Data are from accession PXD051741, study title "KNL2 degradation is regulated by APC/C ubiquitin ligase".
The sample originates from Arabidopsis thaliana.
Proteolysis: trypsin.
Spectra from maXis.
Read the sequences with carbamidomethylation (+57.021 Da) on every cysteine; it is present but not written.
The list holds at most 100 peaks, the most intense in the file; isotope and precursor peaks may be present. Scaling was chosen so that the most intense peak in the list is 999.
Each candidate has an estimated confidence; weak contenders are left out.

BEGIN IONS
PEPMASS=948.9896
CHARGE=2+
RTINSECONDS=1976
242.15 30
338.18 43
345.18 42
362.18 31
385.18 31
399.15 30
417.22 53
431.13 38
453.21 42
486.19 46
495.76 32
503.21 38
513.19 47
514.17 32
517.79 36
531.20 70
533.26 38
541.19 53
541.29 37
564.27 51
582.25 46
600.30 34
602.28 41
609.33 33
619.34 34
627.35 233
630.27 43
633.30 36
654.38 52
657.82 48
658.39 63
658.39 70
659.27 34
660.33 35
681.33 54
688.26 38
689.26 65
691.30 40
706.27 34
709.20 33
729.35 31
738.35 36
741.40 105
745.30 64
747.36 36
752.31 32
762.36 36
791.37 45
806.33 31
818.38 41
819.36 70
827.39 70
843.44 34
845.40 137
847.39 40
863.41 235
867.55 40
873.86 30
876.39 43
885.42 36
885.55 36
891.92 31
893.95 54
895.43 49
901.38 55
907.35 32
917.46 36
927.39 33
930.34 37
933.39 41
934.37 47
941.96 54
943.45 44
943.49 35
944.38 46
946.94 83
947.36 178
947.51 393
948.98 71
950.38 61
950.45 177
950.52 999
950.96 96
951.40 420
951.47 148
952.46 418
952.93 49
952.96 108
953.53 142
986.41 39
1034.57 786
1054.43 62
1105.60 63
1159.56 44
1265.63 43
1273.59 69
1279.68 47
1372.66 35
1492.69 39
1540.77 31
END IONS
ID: VLGSSSSSSAPPVNPIQNR
Certainty: near certain
PTMs: none
Formula: C79H133N25O29
Precursor error: -2.9 ppm
Backbone bonds with an ion: 7 of 18
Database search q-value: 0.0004
Order not shown by the fragments: V1-S4, P11-V13, P15-I16, Q17-R19
What each peak is: 345.18 = LGSS internal; 417.22 = y3; 517.79 = y9 2+; 600.30 = b7-H2O; 627.35 = y5; 741.40 = y6; 845.40 = b10-H2O; 863.41 = b10; 1034.57 = y9; 1105.60 = y10; 1279.68 = y12; 1540.77 = y15